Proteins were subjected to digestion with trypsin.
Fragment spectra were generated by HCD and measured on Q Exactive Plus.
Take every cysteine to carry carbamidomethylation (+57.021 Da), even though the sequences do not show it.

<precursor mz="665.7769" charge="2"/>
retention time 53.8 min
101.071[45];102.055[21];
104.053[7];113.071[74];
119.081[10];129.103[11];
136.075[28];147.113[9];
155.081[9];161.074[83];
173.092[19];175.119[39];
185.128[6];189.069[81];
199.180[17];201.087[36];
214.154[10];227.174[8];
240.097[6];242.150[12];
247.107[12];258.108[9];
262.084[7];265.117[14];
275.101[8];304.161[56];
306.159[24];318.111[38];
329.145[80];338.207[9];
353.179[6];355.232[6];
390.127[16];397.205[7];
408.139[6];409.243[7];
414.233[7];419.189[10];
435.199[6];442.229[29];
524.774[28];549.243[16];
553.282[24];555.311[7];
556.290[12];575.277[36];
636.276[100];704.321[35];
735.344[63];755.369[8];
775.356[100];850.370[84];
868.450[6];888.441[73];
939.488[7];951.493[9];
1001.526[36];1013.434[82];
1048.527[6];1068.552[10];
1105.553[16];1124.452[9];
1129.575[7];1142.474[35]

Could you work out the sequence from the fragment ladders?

With a charge of 2+, the precursor at m/z 665.7769 amounts to 1329.539 Da as a neutral molecule.

y ions in order from the C-terminus, measured from water plus a proton (19.018):
y1 175.119: +156.101 = R
y2 306.159: +131.040 = M
y3 435.199: +129.040 = E
y4 549.243: +114.044 = N
y5 636.276: +87.033 = S
y6 735.344: +99.068 = V
y7 850.370: +115.026 = D
y8 1013.434: +163.064 = Y
y9 1142.474: +129.040 = E
Going from the last y ion to the whole peptide (MH+): 188.07 = perhaps G + M, or S + T (order unknown)

Reading the b ions from the N-terminus, with a proton (1.007) as the start:
b2 189.069: +188.062 = perhaps G + M, or S + T (order unknown)
b3 318.111: +129.042 = E

Sequence with mass gaps: [188.062 Da]EYDVSNEMR.

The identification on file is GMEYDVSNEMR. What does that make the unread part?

Gap 188.062 -> GM (188.062)
Whole peptide: calculated 1329.533 Da, measured 1329.539.

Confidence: near certain
Matched peaks:
  102.055 immonium E
  104.053 immonium M
  136.075 immonium Y
  161.074 a2
  175.119 y1
  189.069 b2
  306.159 y2
  318.111 b3
  390.127 EYD-H2O internal
  408.139 EYD internal
  435.199 y3
  549.243 y4
  636.276 y5
  735.344 y6
  850.370 y7
  1013.434 y8
  1142.474 y9
Probable second peptide in the scan: AEQLLAEGVDER, 2+, precursor 665.34. Ions: b2 201.087, y2 304.161, b3 329.145, y3 419.189, b4 442.229, b5 555.311, y5 575.277, y6 704.321, y7 775.356, y8 888.441, y9 1001.526, y10 1129.575